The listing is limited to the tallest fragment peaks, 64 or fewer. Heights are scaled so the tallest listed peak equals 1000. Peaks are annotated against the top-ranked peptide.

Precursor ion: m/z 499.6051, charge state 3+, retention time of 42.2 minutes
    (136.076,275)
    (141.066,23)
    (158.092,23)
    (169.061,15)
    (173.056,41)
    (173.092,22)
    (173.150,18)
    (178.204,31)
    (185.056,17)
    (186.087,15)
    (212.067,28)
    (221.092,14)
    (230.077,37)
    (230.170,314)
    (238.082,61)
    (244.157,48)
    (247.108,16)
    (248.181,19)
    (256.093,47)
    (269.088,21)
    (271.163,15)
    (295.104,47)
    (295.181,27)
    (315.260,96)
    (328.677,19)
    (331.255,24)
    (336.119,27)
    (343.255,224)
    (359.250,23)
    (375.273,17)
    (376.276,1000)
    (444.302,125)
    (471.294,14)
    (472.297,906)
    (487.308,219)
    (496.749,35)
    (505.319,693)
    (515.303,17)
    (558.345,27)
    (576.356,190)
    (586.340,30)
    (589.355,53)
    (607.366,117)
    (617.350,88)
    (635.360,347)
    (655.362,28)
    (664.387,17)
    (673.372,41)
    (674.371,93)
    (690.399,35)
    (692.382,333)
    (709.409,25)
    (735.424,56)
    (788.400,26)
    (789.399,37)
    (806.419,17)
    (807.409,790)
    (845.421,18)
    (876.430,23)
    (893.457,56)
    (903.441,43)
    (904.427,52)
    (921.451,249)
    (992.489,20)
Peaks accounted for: y1 = 376.276 | y2 = 505.319 | y3 = 576.356 | y4 = 690.399 | b1 = 343.255 | b2 = 472.297 | b3 = 635.360 | b4 = 692.382 | b5 = 807.409 | b6 = 921.451 | b7 = 992.489 | y1-NH3 = 359.250 | y2-H2O = 487.308 | y2-H2O++ = 244.157 | y3-H2O = 558.345 | y4-NH3 = 673.372 | y5-NH3 = 788.400 | y6-NH3 = 845.421 | b3-H2O = 617.350 | b4-H2O = 674.371 | b5-H2O = 789.399 | b6-H2O = 903.441 | b6-NH3 = 904.427 | a1 = 315.260 | a2 = 444.302 | a3 = 607.366 | a4 = 664.387 | a6 = 893.457 | internal NA-CO = 158.092 | internal GD = 173.056 | internal NA = 186.087 | internal YG = 221.092 | internal DN = 230.077 | internal YGD = 336.119 | Imm-Y = 136.076 | tag ion = 230.170
Best hit: [+229.1629]-LEYGDNAEK[+229.1629]
Chance of being right: 99%
PTMs: a TMT 6/10/11-plex tag on the N-terminus and a TMT 6/10/11-plex tag on K9 | Molecular formula: C60[13C]8H107N13[15N]2O22 | Calculated monoisotopic mass: 1495.7924 Da | Intensity explained: 90% | Cleavages seen: 8 of 8 | Protein: RNA transcription, translation and transport factor protein (RTRAF, Q9CQE8) | Position in protein: 90-98 | Protein's organism: Mus musculus | Precursor neutral mass: 1495.793 Da

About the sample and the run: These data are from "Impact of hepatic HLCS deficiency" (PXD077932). Taxonomy: Mus musculus. Experimental condition: run type: fraction series; material: liver; genotype: Hlcs floxed; time: 24 h fasted; tmt mix: eGFP-injected control and iCre-injected Hlcs liver knockout; fraction: 16. Digestion of the proteins employed trypsin. Fragmentation: HCD; instrument: Orbitrap Fusion Lumos.